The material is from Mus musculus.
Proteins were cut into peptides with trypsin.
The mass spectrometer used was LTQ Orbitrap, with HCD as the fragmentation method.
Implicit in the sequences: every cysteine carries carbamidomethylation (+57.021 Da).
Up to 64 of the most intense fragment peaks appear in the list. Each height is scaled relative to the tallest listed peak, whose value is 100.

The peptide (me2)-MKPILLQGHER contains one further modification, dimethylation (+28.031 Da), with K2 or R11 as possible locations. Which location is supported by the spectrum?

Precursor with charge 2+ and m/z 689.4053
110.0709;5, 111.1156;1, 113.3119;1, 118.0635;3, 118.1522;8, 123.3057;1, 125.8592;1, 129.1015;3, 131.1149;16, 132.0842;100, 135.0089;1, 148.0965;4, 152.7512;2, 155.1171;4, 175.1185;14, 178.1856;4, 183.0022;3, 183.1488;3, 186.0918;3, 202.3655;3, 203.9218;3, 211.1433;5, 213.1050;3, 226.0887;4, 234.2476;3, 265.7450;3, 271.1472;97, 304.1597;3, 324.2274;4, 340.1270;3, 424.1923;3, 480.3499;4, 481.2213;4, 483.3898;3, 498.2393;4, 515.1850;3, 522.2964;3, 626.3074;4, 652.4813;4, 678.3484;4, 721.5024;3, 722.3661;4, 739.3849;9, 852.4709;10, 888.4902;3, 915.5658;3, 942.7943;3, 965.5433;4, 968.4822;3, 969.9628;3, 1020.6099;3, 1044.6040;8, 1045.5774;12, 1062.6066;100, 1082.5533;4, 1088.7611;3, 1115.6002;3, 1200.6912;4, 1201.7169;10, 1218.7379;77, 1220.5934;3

Placement on K2 fits y1 at 175.1185, y7 at 852.4709 and y9 at 1062.6066; placement on R11 does not. With the modification at K2, the peptide reads (me2)-MK(me2)PILLQGHER.

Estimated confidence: probable, 90%
Fragment annotation: y1 175.1185; y2 304.1597; y4 498.2393; y5 626.3074; y6 739.3849; y7 852.4709; y8 965.5433; y9 1062.6066; y10 1218.7379; y3-17 424.1923; y4-17 481.2213; y6-17 722.3661; y9-18 1044.6040; y9-17 1045.5774; y10-17 1201.7169; a1 132.0842; internal-PI-28 183.1488; internal-PI 211.1433; internal-PIL 324.2274; H immonium 110.0709